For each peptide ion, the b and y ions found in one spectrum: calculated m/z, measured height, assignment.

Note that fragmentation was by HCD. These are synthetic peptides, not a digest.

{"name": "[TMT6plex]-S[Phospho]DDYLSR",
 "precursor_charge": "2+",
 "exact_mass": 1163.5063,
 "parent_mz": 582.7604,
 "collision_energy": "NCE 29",
 "Mz": [175.119, 262.151, 375.235, 397.169, 512.195, 538.298, 627.222, 653.325, 768.352, 790.286, 903.370, 990.402],
 "I": [450, 150, 130, 150, 380, 999, 629, 400, 100, 200, 120, 30],
 "assignment": ["y1", "y2", "y3", "b1", "b2", "y4", "b3", "y5", "y6", "b4", "b5", "b6"]}

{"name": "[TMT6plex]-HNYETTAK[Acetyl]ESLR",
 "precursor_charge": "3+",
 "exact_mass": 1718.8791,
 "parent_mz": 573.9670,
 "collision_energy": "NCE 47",
 "Mz": [175.119, 184.118, 241.140, 288.203, 322.671, 337.695, 367.229, 375.235, 387.193, 481.272, 504.278, 644.335, 674.383, 745.420, 773.378, 846.468, 947.516, 1076.558],
 "I": [450, 180, 669, 80, 160, 20, 989, 320, 180, 999, 310, 220, 330, 380, 160, 190, 180, 40],
 "assignment": ["y1", "b1++", "b2++", "y2", "b3++", "y5++", "b1", "y3", "b4++", "b2", "y4", "b3", "y5", "y6", "b4", "y7", "y8", "y9"]}

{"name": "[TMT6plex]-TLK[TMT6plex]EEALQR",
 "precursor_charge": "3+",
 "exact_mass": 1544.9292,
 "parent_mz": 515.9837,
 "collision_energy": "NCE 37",
 "Mz": [175.119, 303.178, 331.218, 401.284, 416.262, 444.302, 465.805, 487.299, 530.326, 565.845, 616.341, 622.387, 686.416, 745.384, 1130.682, 1215.726, 1243.766],
 "I": [649, 30, 140, 130, 40, 70, 240, 250, 739, 999, 180, 470, 410, 100, 20, 60, 30],
 "assignment": ["y1", "y2", "b1", "b3++", "y3", "b2", "b4++", "y4", "b5++", "b6++", "y5", "b7++", "b8++", "y6", "b6", "y8", "b7"]}

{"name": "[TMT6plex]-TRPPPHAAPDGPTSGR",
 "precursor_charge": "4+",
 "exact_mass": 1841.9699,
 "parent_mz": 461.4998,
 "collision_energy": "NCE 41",
 "Mz": [175.119, 232.140, 244.163, 259.140, 292.690, 305.850, 319.172, 331.218, 341.216, 389.742, 420.220, 429.209, 458.272, 487.319, 493.790, 517.273, 529.309, 574.294, 635.349, 689.321, 778.477, 786.374],
 "I": [230, 70, 30, 50, 110, 130, 180, 30, 170, 589, 300, 40, 999, 60, 440, 110, 220, 390, 60, 160, 30, 60],
 "assignment": ["y1", "y2", "b2++", "y5++", "b3++", "b6+++", "y3", "b1", "b4++", "b5++", "y4", "y9++", "b6++", "b2", "b7++", "y5", "b8++", "y6", "b10++", "y7", "b5", "y8"]}

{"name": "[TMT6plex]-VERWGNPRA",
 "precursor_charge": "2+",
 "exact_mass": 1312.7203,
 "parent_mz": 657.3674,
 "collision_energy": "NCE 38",
 "Mz": [229.130, 329.239, 343.209, 428.730, 457.252, 458.281, 486.267, 493.252, 514.273, 534.793, 612.844, 614.382, 700.353, 856.454, 857.483, 971.526, 1068.579],
 "I": [91, 221, 298, 272, 39, 298, 195, 65, 104, 104, 999, 143, 208, 143, 91, 195, 91],
 "assignment": ["y4++", "b1", "y3", "y7++", "y4", "b2", "b6++", "y8++", "y5", "b7++", "b8++", "b3", "y6", "y7", "b5", "b6", "b7"]}

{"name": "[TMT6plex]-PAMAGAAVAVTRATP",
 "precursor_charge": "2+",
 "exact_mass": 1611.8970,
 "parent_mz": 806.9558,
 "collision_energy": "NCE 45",
 "Mz": [116.071, 217.118, 398.260, 444.257, 529.301, 545.304, 600.338, 657.359, 728.396, 799.433, 898.502, 969.539, 1013.574, 1068.607, 1084.611, 1286.688],
 "I": [270, 130, 939, 120, 460, 80, 310, 420, 739, 999, 320, 430, 130, 70, 110, 170],
 "assignment": ["y1", "y2", "b2", "y4", "b3", "y5", "b4", "b5", "b6", "b7", "b8", "b9", "y11", "b10", "y12", "y14"]}

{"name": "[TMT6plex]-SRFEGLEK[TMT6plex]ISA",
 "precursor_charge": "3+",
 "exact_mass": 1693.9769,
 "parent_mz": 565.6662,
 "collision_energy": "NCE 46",
 "Mz": [177.087, 237.155, 290.171, 317.202, 375.211, 403.722, 473.303, 524.785, 611.848, 620.372, 647.429, 703.414, 749.414, 776.472, 806.436, 889.556, 919.520, 946.577, 1048.562, 1222.688],
 "I": [298, 350, 39, 156, 260, 260, 156, 584, 104, 65, 208, 65, 260, 169, 208, 52, 221, 117, 999, 65],
 "assignment": ["y2", "b2++", "y3", "b1", "b4++", "b5++", "b2", "b7++", "y9++", "b3", "y4", "b8++", "b4", "y5", "b5", "y6", "b6", "y7", "b7", "y9"]}

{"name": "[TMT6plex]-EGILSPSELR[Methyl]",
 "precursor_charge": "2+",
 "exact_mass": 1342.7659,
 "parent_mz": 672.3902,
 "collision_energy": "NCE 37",
 "Mz": [189.135, 302.219, 359.213, 416.234, 431.261, 529.318, 615.346, 642.402, 702.378, 729.434, 815.462, 913.519, 985.568, 1042.562],
 "I": [919, 999, 390, 310, 40, 480, 90, 380, 110, 420, 140, 50, 110, 160],
 "assignment": ["y1", "y2", "b1", "b2", "y3", "b3", "y5", "b4", "y6", "b5", "y7", "b7", "y9", "b8"]}